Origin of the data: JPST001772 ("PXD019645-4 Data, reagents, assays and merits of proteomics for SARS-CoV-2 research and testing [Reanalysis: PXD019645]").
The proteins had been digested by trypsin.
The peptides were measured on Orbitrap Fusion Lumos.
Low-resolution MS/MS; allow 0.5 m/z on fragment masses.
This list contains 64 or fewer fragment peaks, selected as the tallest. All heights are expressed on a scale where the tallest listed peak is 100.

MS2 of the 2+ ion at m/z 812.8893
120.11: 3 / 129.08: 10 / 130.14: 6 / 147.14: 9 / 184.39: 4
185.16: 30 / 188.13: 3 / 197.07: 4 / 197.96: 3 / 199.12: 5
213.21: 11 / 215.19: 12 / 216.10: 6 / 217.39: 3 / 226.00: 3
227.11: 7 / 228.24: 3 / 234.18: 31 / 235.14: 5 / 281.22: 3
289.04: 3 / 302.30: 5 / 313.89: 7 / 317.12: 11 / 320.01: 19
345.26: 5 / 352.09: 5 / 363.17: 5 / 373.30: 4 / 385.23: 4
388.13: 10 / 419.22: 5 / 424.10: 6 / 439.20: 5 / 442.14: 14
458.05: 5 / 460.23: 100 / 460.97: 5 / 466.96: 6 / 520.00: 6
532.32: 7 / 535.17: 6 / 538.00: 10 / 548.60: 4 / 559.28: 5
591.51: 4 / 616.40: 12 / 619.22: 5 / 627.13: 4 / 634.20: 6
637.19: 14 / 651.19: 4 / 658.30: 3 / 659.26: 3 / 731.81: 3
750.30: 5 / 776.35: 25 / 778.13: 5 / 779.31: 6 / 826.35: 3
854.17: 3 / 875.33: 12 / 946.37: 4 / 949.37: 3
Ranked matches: {"IVDGM[Oxidation]FAVC[Carbamidomethyl]GVPESK": "very high, 99%"}
Formula: C70H113N17O23S2 | Calculated monoisotopic mass: 1623.7637 Da | Intensity explained: 50% | Backbone bonds with an ion: 11 of 14 | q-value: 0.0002 | Observed mass: 1623.764 Da | Stretches of unproven order: I1-V2, D3-G4, F6-A7
Fragment matches:
- y4, 460.23
- y2, 234.18
- a2, 185.16
- y7, 776.35
- y6, 616.40
- y8, 875.33
- b2, 213.21
- y1-H2O, 129.08
- y1, 147.14
- b5, 532.32
- y3, 363.17
- y3-H2O, 345.26
- b7, 750.30
- y5, 559.28
- b4, 385.23
- immonium F, 120.11